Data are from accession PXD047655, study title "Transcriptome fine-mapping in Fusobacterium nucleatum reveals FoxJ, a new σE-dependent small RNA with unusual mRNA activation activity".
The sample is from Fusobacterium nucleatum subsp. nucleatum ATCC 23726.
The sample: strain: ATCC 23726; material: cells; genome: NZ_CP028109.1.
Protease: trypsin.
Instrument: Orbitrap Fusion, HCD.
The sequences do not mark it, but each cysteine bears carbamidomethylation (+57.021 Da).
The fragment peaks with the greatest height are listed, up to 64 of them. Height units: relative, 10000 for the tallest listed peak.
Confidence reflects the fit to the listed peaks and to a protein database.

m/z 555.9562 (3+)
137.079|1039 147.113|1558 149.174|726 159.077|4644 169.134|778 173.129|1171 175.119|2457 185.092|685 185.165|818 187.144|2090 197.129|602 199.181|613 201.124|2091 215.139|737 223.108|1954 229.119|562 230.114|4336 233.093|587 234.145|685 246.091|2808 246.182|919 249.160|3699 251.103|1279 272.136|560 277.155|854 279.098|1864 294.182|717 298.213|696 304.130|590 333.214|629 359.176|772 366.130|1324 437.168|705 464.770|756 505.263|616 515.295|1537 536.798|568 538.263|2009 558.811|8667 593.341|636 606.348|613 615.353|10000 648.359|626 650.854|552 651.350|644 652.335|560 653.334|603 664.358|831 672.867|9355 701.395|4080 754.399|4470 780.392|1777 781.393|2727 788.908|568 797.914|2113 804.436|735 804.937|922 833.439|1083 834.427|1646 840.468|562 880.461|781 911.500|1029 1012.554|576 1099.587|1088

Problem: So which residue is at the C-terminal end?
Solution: Arginine, R.

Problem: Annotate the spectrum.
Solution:
175.119	y1+ +R
701.395	y6+
464.770	y8++ +AR
515.295	y9++ +T
558.811	y10++ +S
615.353	y11++ +I
672.867	y12++ +D
754.399	y13++ +Y
797.914	y14++ +S
159.077	b2+ +AS
437.168	b4+ +YD
272.136	y2-NH3+
840.468	y7-NH3+
911.500	y8-NH3+
1012.554	y9-NH3+
1099.587	y10-NH3+
606.348	y11-H2O++
664.358	y12-NH3++
788.908	y14-H2O++
304.130	b3-H2O+
833.439	p++
173.129	internal IS-CO
187.144	internal TI-CO
197.129	internal TI-H2O
201.124	internal IS
215.139	internal TI
223.108	internal SY-CO
229.119	internal DI
233.093	internal SY-H2O
251.103	internal SY
279.098	internal YD
366.130	internal SYD

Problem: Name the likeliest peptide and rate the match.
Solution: ASYDISTARPTTINR
Probability correct: 99%

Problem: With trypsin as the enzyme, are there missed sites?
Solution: Zero missed sites.